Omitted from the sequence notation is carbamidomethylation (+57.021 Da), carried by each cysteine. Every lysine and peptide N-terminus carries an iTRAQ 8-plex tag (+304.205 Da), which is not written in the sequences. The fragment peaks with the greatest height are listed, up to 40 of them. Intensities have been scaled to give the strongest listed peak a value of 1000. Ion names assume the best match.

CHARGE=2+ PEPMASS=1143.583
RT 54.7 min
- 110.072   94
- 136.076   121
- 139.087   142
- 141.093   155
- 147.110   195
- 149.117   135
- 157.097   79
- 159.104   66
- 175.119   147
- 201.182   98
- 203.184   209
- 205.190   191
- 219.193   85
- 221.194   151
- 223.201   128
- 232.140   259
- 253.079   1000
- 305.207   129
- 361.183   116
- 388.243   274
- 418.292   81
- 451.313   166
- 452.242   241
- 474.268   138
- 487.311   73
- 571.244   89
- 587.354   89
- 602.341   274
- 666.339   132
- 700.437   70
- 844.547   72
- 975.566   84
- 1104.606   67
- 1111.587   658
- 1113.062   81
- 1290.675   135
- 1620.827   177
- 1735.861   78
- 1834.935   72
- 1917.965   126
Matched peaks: y1 +R = 175.119; y2 +G = 232.140; y3 +E = 361.183; y4 +I = 474.268; y5 +I = 587.354; y6 +L = 700.437; y8 +FQ = 975.566; y9 +E = 1104.606; y11 +GE = 1290.675; y15 = 1620.827; y16 +D = 1735.861; y17 +V = 1834.935; b3 +M[Oxidation]VD = 666.339; prec-64^2 = 1111.587
Ranked matches:
* M[Oxidation]VDSGSVGEEFQLIIEGR, probability 0.99
PTMs: oxidation on M1; Chemical formula: C91[13C]7H160N25[15N]O34S; Share of listed intensity explained: 33%; Protein match: MAM and LDL-receptor class A domain-containing protein 1 (C7M84_003985, A0A3R7P772); Residues: 1331-1348; Observed mass: 2285.151 Da

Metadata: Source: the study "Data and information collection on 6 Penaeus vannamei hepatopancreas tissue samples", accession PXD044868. Species of origin: Penaeus vannamei. Sample details: material: hepatopancreas; treatment: white spot syndrome virus infection; time: 12 h post infection. The proteins were cleaved with trypsin. Instrument used: Q Exactive HF.